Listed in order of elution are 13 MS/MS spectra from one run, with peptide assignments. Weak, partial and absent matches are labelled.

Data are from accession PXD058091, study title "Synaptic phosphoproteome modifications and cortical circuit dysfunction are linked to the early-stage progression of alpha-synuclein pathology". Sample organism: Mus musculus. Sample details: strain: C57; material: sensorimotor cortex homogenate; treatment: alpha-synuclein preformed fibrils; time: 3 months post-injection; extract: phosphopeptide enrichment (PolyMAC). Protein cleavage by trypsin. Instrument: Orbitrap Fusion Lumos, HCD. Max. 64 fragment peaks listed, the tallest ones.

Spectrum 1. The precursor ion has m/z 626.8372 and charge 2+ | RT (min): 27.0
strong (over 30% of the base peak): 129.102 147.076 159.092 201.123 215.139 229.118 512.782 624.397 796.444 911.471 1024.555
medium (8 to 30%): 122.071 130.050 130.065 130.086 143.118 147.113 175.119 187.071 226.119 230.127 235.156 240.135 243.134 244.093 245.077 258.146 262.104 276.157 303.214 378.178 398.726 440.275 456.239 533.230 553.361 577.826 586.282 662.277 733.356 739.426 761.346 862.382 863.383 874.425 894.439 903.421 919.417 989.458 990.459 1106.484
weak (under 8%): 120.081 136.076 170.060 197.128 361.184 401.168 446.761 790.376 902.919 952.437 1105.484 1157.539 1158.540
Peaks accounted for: y1 175.119 | int(DA) 187.071 | a2 201.123 | b2 229.118 | int(GDA) 244.093 | y2 303.214 | y7++ 398.726 | int(IN(deam)GD) 401.168 | y3 440.275 | y8++ 456.239 | y9++ 512.782 | y4 553.361 | y5 624.397 | y6 739.426 | y7 796.444 | y8-NH3 894.439 | y8 911.471 | y9 1024.555
Shortlist:
#1 DIIN(deam)GDAIHKR, probability 99%

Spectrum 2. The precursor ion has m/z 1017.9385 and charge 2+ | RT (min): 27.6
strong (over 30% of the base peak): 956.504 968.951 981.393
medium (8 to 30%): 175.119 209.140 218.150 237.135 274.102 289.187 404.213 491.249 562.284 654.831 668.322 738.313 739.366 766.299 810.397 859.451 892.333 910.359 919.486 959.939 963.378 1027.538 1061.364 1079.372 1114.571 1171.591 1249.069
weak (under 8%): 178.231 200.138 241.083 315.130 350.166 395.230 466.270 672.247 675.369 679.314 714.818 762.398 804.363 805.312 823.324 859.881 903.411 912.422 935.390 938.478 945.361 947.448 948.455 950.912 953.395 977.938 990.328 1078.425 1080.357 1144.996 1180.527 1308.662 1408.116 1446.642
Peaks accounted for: y2-H2O 200.138 | y2 218.150 | int(ASD) 274.102 | y3 289.187 | int(PPSL) 395.230 | y4 404.213 | y5 491.249 | y6 562.284 | y14++ 654.831 | b13-NH3++ 672.247 | y7 675.369 | y8 762.398 | b7-H3PO4 766.299 | y17-H3PO4++ 804.363 | b8-H3PO4 823.324 | y9 859.451 | b9-H3PO4 910.359 | y10 956.504 | parent-H3PO4++ 968.951 | b10-H3PO4 981.393 | b9-H2O 990.328 | y11 1027.538 | b10-H2O 1061.364 | b10 1079.372 | y12 1114.571 | y13 1171.591 | y14 1308.662 | b15-H3PO4 1446.642
Shortlist:
#1 ISEDS(ph)N(deam)HGSAPPSLASDAAK, probability 90%

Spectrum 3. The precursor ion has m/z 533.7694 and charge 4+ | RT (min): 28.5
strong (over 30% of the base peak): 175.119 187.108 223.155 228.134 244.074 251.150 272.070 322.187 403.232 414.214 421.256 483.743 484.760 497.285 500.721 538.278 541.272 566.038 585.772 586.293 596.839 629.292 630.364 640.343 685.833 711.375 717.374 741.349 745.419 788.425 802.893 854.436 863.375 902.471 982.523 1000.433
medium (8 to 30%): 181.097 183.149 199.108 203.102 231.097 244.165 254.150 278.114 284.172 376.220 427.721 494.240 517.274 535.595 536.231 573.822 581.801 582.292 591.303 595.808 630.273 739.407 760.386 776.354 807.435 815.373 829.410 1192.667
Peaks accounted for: y1 175.119 | y3++ 181.097 | b3 414.214 | y8++ 483.743 | y14+++ 535.595 | y10++ 581.801 | y5 586.293 | y14++ 802.893 | y7 829.410
Shortlist:
#1 YIHLPEESPVHKDPQGER with an M+1 precursor, probability 90%

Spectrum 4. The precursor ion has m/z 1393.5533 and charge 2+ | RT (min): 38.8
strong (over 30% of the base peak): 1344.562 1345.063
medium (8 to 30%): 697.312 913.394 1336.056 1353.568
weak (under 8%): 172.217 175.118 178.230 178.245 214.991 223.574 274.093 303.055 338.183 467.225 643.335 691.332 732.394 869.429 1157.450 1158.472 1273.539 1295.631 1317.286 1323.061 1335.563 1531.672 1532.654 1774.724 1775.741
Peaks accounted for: y1 175.118 | y2 338.183 | y3 467.225 | b7 643.335 | y5 697.312 | b9 869.429 | y7 913.394 | y9 1157.450 | b17-H3PO4 1774.724 | b17-H3PO4 iso1 1775.741
Shortlist:
#1 GLMAGGRPEGQYS(ph)EDEDTDTEEYR with an M+1 precursor, probability 85%
#2 GLMAGGRPEGQY(ph)SEDEDTDTEEYR with an M+1 precursor, probability 5%
Localization is not certain.

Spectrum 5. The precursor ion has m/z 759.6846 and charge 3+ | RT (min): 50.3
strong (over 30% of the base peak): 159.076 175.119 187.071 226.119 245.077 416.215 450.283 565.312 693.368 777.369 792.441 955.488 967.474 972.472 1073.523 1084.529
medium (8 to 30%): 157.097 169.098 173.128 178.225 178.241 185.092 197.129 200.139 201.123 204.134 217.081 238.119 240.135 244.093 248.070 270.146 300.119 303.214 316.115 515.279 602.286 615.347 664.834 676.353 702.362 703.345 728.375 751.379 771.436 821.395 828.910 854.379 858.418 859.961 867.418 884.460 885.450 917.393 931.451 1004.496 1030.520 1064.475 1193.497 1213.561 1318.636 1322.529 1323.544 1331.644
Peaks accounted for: a2 159.076 | y1 175.119 | b2 187.071 | y2 303.214 | b3 316.115 | y3 450.283 | y4 565.312 | y5-NH3 676.353 | y5 693.368 | y6 792.441 | b8 917.393 | y7 955.488 | y15-H2O++ 972.472 | y8 1084.529 | b10 1193.497 | y9 1213.561 | b11 1322.529 | b11 iso1 1323.544
Shortlist:
#1 ADETKDEQFEEYVQN(deam)FKR, probability 98%

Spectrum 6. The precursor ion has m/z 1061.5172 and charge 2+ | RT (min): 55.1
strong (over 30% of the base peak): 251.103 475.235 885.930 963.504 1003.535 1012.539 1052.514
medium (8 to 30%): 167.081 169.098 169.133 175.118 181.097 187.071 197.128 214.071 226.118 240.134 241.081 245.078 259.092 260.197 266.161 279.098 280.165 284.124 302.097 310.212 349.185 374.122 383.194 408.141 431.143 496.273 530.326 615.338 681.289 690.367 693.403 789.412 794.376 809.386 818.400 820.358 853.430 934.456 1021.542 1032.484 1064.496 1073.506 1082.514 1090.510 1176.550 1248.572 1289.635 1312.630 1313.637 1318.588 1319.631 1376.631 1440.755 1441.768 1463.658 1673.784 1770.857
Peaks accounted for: b2 187.071 | y2 260.197 | b3 302.097 | b4 431.143 | y5 530.326 | b6 681.289 | y6 693.403 | y13++ 789.412 | b7 809.386 | parent-NH3++ 1052.514 | b11-NH3 1248.572 | y11 1312.630 | y11 iso1 1313.637 | y12 1440.755 | y12 iso1 1441.768
Shortlist:
#1 DADEIHKDVQNYYGNVLK with an M+1 precursor, probability 98%

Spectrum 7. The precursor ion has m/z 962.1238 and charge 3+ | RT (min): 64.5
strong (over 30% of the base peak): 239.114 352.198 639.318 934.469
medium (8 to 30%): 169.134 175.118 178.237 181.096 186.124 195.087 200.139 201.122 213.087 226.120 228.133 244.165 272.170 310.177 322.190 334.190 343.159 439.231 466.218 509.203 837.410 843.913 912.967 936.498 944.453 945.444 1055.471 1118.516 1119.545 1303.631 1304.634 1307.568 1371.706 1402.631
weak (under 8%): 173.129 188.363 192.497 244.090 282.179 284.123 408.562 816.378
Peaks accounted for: int(LS-CO) 173.129 | int(GK) 186.124 | int(LS) 201.122 | b2 239.114 | y2 310.177 | b3-H2O 334.190 | b3 352.198 | b4 439.231 | y5 639.318 | y7 837.410 | y8 934.469 | y10-H3PO4 1118.516 | y12-H3PO4 1303.631 | y12-H3PO4 iso1 1304.634
Shortlist:
#1 THLSLATNEDSSLLGKDS(ph)PPTPTMYK with an M+1 precursor, probability 90%

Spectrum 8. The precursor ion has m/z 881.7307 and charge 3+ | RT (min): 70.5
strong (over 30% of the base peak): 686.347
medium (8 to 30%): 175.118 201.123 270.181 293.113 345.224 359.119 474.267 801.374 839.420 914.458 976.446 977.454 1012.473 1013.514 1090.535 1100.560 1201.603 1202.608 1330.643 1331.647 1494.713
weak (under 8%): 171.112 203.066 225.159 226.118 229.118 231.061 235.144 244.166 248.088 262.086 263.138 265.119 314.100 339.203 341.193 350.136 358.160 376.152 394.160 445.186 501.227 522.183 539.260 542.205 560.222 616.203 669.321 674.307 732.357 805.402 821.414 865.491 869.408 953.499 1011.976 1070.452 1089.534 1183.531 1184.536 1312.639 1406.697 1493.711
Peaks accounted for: a2 203.066 | b2 231.061 | y3 341.193 | b3 359.119 | y4 501.227 | b4 522.183 | y7 839.420
Shortlist:
#1 DDQYVPQC(cam)DDLGHFIPLQC(cam)HGK with an M+1 precursor, probability 25%
#2 DDQYVPQ(deam)C(cam)DDLGHFIPLQC(cam)HGK, probability 5%

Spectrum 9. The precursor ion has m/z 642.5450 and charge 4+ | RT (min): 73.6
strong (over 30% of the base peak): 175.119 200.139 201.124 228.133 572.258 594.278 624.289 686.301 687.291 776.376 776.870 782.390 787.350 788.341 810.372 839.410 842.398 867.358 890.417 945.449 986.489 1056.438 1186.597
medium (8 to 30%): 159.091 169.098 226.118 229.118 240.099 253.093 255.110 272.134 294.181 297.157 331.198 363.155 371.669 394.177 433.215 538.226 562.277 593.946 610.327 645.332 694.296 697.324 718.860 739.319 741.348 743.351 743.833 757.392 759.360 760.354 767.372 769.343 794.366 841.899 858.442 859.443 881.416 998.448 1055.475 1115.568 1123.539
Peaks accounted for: W immonium 159.091 | int(HD) 253.093 | b2-NH3 255.110 | b2 272.134 | y2 294.181 | b6++ 394.177 | y9++ 562.277 | b4 572.258 | y15+++ 593.946 | y15+++ iso1 594.278 | y5 645.332 | b5 686.301 | y12++ 718.860 | y13-H2O++ 767.372 | b6-H2O 769.343 | y13++ 776.376 | y6 782.390 | b6 787.350 | y7 839.410 | y14++ 841.899 | y14++ iso1 842.398 | b7-NH3 867.358 | y15-H2O++ 881.416 | y15++ 890.417 | y8 986.489 | y9 1123.539
Shortlist:
#1 DRWNNTPMDEALHFGHHDVFK with an M+1 precursor, probability 85%

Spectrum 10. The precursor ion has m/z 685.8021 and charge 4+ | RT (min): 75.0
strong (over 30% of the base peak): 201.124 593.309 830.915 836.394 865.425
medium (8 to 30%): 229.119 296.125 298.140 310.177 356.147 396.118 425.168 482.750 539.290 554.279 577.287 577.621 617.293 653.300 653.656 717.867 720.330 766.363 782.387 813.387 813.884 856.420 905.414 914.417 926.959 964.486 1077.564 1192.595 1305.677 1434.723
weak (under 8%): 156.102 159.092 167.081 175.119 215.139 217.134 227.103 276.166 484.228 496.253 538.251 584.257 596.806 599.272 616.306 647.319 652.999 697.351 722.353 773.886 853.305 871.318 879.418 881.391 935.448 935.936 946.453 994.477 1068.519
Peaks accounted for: W immonium 159.092 | y1 175.119 | y2 276.166 | y9++ 599.272 | y5 617.293 | y11++ 720.330 | y13++ 813.387 | y13++ iso1 813.884 | b7-H2O 853.305 | b7 871.318 | y7 905.414 | y15++ 935.448
Shortlist:
#1 DHC(cam)QWGSPFSVIEYEC(cam)KPN(deam)ETR, probability 85%

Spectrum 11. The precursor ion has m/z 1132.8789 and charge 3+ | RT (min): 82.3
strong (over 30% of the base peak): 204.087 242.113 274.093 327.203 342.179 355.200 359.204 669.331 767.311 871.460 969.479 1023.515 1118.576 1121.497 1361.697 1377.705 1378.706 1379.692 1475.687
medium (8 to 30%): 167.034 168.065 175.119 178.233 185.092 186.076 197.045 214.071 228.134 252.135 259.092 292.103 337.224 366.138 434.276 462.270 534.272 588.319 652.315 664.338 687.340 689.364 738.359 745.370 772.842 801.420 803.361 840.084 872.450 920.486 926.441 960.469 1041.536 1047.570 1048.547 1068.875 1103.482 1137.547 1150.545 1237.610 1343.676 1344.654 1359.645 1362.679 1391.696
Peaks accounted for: y1 175.119 | b2 228.134 | int(PSG) 242.113 | int(PPG) 252.135 | b3 342.179 | int(GLPS) 355.200 | y3 359.204 | int(PPPGL) 462.270 | y7-H3PO4 669.331 | y15-H3PO4++ 689.364 | y15++ 738.359 | y7 767.311 | y19-H3PO4++ 871.460 | y20-NH3++ 960.469 | y11-H3PO4 1023.515 | y11-H2O 1103.482 | y11 1121.497 | b14-H3PO4 1361.697 | y15-H3PO4 1377.705 | y15-H3PO4 iso1 1378.706 | y15 1475.687
Shortlist:
#1 LNNLS(ph)PASHLASSSPPPGLPSGLPSGLPSGS(ph)PSR with an M+1 precursor, probability 30%
#2 LNNLSPASHLASSS(ph)PPPGLPSGLPSGLPSGS(ph)PSR with an M+1 precursor, probability 15%
#3 LNNLSPASHLAS(ph)SSPPPGLPSGLPSGLPSGS(ph)PSR with an M+1 precursor, probability 10%
#4 LNNLSPASHLASS(ph)SPPPGLPSGLPSGLPSGS(ph)PSR with an M+1 precursor, probability 10%
Localization is not certain.

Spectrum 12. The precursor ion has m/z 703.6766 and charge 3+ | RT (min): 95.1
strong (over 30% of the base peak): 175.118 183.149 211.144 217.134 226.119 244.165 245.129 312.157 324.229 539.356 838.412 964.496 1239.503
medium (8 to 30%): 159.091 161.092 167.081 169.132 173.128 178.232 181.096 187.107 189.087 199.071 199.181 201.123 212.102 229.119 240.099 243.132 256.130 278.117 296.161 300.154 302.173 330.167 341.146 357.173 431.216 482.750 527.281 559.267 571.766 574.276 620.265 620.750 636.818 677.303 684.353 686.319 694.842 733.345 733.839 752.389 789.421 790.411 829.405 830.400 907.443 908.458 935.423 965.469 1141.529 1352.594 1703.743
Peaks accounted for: a2 161.092 | b2 189.087 | y2 244.165 | int(PIL) 324.229 | y5-H3PO4 527.281 | y10++ 620.265 | y12-H3PO4++ 684.353 | y12++ 733.345 | y14-H3PO4++ 789.421 | y14-H2O++ 829.405 | y14++ 838.412 | y8-H3PO4 907.443 | y10-H3PO4 1141.529 | y10 1239.503 | y11 1352.594
Shortlist:
#1 TSPFPILLSFENHVDS(ph)PK with an M+1 precursor, probability 80%

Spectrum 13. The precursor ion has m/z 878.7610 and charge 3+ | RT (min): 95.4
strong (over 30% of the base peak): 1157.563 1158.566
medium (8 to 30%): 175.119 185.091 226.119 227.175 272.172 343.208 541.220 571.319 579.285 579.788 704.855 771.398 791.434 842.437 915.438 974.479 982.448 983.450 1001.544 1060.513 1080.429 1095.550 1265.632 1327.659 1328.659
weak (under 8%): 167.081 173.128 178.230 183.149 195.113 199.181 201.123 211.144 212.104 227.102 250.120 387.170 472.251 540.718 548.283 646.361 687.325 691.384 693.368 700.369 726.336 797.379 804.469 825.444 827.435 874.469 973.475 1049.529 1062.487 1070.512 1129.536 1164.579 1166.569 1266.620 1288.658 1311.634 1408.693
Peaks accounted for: int(PS-H2O) 167.081 | y1 175.119 | int(LP-CO) 183.149 | int(PS) 185.091 | int(LL-CO) 199.181 | int(LP) 211.144 | int(LL) 227.175 | y2 272.172 | y3 343.208 | int(PSMA) 387.170 | y4 472.251 | y5 571.319 | y11++ 579.285 | y11++ iso1 579.788 | y6 700.369 | b7-H3PO4 726.336 | y7 771.398 | y8 842.437 | y9 973.475 | y9 iso1 974.479 | b10-H3PO4 982.448 | b10-H3PO4 iso1 983.450 | y10 1060.513 | b10 1080.429 | y11 1157.563 | y11 iso1 1158.566 | b13-H3PO4 1265.632 | y24++ 1266.620 | y13 1327.659 | y13 iso1 1328.659
Shortlist:
#1 TLS(ph)PSEEAQGLLGLPSMAAEVEAPR with an M+1 precursor, probability 55%
#2 T(ph)LSPSEEAQGLLGLPSMAAEVEAPR with an M+1 precursor, probability 25%
#3 TLSPS(ph)EEAQGLLGLPSMAAEVEAPR with an M+1 precursor, probability 15%
Localization is not certain.